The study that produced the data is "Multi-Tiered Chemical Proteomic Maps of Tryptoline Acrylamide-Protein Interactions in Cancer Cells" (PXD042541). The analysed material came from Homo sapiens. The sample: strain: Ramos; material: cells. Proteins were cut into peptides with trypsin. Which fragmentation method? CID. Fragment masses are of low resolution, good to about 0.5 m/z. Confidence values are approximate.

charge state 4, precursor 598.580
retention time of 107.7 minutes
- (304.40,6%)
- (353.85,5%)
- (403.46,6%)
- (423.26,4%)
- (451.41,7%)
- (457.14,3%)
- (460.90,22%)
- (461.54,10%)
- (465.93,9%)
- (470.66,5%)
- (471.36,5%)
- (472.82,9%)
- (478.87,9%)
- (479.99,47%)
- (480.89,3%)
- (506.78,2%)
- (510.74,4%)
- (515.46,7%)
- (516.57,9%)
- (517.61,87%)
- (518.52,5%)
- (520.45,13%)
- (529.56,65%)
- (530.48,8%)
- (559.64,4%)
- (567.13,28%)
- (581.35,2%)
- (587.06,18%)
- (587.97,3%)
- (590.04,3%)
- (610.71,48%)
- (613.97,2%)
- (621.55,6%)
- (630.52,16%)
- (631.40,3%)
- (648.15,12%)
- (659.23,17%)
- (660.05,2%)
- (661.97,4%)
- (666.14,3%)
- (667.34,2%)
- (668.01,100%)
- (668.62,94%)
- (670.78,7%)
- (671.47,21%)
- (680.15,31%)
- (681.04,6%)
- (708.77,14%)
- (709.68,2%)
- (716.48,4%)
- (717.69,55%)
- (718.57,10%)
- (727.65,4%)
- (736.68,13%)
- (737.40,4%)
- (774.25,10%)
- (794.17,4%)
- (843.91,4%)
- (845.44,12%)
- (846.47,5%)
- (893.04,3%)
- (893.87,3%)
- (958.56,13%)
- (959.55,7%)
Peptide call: GHYTEGAELVDSVLDVVRK[+304.2071] [secure, 99%]
Elemental formula: C99[13C]7H172N26[15N]2O34
Bonds covered: 10 of 18
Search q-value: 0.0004
Stretches of unproven order: G1-A7, D15-V17
Assigned peaks: 451.41 y_1, 460.90 y_5^2+, 478.87 y_10^3+, 479.99 b_9^2+, 516.57 y_11^3+, 517.61 y_6^2+, 520.45 b_10-18^2+, 529.56 b_10^2+, 567.13 y_7^2+, 587.06 b_11^2+, 610.71 y_8^2+, 630.52 b_12^2+, 668.01 y_9^2+, 680.15 b_13^2+, 716.48 b_7, 717.69 y_10^2+, 736.68 b_14^2+, 774.25 y_11^2+, 845.44 b_8, 846.47 b_8 isotope, 893.04 b_17^2+